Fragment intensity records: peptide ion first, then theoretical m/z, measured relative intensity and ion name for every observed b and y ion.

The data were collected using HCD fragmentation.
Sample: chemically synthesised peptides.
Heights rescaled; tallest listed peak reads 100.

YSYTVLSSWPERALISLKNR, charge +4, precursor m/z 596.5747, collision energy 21
  m/z: 251.103 Int.: 32 "b2"
  m/z: 414.166 Int.: 2 "b3"
  m/z: 432.930 Int.: 3 "y11+++"
  m/z: 494.956 Int.: 2 "y12+++"
  m/z: 515.214 Int.: 5 "b4"
  m/z: 523.967 Int.: 4 "y13+++"
  m/z: 552.978 Int.: 23 "y14+++"
  m/z: 590.672 Int.: 56 "y15+++"
  m/z: 600.365 Int.: 1 "y10++"
  m/z: 614.282 Int.: 5 "b5"
  m/z: 617.373 Int.: 2 "y5"
  m/z: 623.695 Int.: 33 "y16+++"
  m/z: 648.891 Int.: 7 "y11++"
  m/z: 657.378 Int.: 49 "y17+++"
  m/z: 711.732 Int.: 100 "y18+++"
  m/z: 727.366 Int.: 1 "b6"
  m/z: 730.457 Int.: 2 "y6"
  m/z: 740.743 Int.: 41 "y19+++"
  m/z: 741.931 Int.: 2 "y12++"
  m/z: 785.447 Int.: 3 "y13++"
  m/z: 828.963 Int.: 5 "y14++"
  m/z: 885.505 Int.: 5 "y15++"
  m/z: 935.039 Int.: 2 "y16++"

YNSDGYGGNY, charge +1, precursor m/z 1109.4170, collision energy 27
  m/z: 182.081 Int.: 7 "y1"
  m/z: 278.114 Int.: 95 "b2"
  m/z: 296.124 Int.: 47 "y2"
  m/z: 353.146 Int.: 23 "y3"
  m/z: 365.146 Int.: 54 "b3"
  m/z: 410.167 Int.: 64 "y4"
  m/z: 480.173 Int.: 68 "b4"
  m/z: 537.194 Int.: 100 "b5"
  m/z: 573.230 Int.: 76 "y5"
  m/z: 630.252 Int.: 77 "y6"
  m/z: 700.257 Int.: 86 "b6"
  m/z: 745.279 Int.: 32 "y7"
  m/z: 757.279 Int.: 39 "b7"
  m/z: 814.300 Int.: 73 "b8"
  m/z: 832.311 Int.: 80 "y8"
  m/z: 928.343 Int.: 64 "b9"
  m/z: 946.354 Int.: 20 "y9"

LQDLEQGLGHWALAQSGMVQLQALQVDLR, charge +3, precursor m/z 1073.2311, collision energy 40
  m/z: 175.119 Int.: 27 "y1"
  m/z: 242.150 Int.: 30 "b2"
  m/z: 288.203 Int.: 100 "y2"
  m/z: 357.177 Int.: 29 "b3"
  m/z: 403.230 Int.: 9 "y3"
  m/z: 502.298 Int.: 7 "y4"
  m/z: 599.304 Int.: 2 "b5"
  m/z: 630.357 Int.: 15 "y5"
  m/z: 674.836 Int.: 3 "b12++"
  m/z: 743.441 Int.: 13 "y6"
  m/z: 814.478 Int.: 22 "y7"
  m/z: 942.537 Int.: 23 "y8"
  m/z: 1055.621 Int.: 19 "y9"
  m/z: 1091.548 Int.: 6 "b10"
  m/z: 1183.679 Int.: 21 "y10"
  m/z: 1277.627 Int.: 4 "b11"
  m/z: 1282.748 Int.: 11 "y11"
  m/z: 1348.664 Int.: 6 "b12"
  m/z: 1413.788 Int.: 3 "y12"
  m/z: 1461.749 Int.: 5 "b13"
  m/z: 1470.810 Int.: 6 "y13"
  m/z: 1557.842 Int.: 7 "y14"

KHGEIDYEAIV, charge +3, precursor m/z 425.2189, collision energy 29
  m/z: 118.086 Int.: 100 "y1"
  m/z: 231.170 Int.: 8 "y2"
  m/z: 266.161 Int.: 5 "b2"
  m/z: 340.672 Int.: 7 "b6++"
  m/z: 422.203 Int.: 21 "b7++"
  m/z: 452.225 Int.: 4 "b4"
  m/z: 486.725 Int.: 46 "b8++"
  m/z: 522.243 Int.: 43 "b9++"
  m/z: 565.309 Int.: 9 "b5"
  m/z: 578.785 Int.: 3 "b10++"
  m/z: 680.336 Int.: 19 "b6"
  m/z: 843.400 Int.: 14 "b7"
  m/z: 972.442 Int.: 26 "b8"
  m/z: 1043.479 Int.: 53 "b9"